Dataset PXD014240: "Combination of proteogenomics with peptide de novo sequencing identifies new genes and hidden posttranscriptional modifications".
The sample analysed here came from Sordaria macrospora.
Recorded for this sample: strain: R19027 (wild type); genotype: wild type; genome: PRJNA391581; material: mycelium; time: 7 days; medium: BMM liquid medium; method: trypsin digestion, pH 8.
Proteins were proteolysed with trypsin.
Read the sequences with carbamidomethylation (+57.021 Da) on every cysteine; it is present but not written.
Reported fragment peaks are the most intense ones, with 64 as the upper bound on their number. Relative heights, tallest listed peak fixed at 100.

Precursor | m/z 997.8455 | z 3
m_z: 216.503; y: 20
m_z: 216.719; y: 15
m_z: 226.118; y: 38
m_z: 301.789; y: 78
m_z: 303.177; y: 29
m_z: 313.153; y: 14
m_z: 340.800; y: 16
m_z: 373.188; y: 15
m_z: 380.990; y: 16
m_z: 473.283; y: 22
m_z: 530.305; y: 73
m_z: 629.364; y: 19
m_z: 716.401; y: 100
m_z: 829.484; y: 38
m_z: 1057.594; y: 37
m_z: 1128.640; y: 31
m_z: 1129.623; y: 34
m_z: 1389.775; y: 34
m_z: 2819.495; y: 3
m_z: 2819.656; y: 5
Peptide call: GM[+15.9949]PLASEM[+15.9949]LDTISPQFLADLLSVGAVGAR, 0.90
Modified residues: oxidation on M2 and oxidation on M8; Formula: C130H215N33O43S2; Theoretical neutral mass: 2990.5093 Da; Explained intensity: 63%; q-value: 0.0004; Stretches of unproven order: G1-L17, D19-L20, A25-V26, G27-R29
Fragment ions:
m_z: 216.503; y: 20; id: ?
m_z: 216.719; y: 15; id: ?
m_z: 226.118; y: 38; id: PQ internal
m_z: 301.789; y: 78; id: ?
m_z: 303.177; y: 29; id: y3
m_z: 313.153; y: 14; id: ?
m_z: 340.800; y: 16; id: ?
m_z: 373.188; y: 15; id: PQF internal
m_z: 380.990; y: 16; id: ?
m_z: 473.283; y: 22; id: y5
m_z: 530.305; y: 73; id: y6
m_z: 629.364; y: 19; id: y7
m_z: 716.401; y: 100; id: y8
m_z: 829.484; y: 38; id: y9
m_z: 1057.594; y: 37; id: y11
m_z: 1128.640; y: 31; id: y12
m_z: 1129.623; y: 34; id: ?
m_z: 1389.775; y: 34; id: ?
m_z: 2819.495; y: 3; id: ?
m_z: 2819.656; y: 5; id: ?